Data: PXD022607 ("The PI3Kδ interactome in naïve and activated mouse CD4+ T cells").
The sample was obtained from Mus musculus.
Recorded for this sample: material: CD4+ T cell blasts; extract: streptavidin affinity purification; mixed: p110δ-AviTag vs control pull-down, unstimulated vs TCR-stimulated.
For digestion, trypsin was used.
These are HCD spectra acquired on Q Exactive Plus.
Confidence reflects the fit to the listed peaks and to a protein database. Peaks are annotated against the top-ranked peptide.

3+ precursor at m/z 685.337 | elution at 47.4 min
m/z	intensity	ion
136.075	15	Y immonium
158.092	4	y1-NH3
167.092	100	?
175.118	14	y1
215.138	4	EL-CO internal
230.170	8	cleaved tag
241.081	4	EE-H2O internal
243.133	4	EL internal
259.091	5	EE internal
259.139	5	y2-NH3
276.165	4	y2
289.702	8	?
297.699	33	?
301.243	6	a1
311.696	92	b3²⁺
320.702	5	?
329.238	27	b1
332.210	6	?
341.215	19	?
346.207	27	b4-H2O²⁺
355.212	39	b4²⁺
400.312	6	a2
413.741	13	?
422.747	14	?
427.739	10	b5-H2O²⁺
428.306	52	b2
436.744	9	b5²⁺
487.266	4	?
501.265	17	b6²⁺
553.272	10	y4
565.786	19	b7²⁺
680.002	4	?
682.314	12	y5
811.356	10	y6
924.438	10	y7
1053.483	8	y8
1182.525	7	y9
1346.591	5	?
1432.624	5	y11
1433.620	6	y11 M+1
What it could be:
1. (+229.16)-VVH(+57.02)SYEELEENYTR (prob. 0.90)
Molecular formula: C87[13C]4H137N22[15N]O31; Explained intensity: 67%; Backbone bonds with an ion: 12 of 13; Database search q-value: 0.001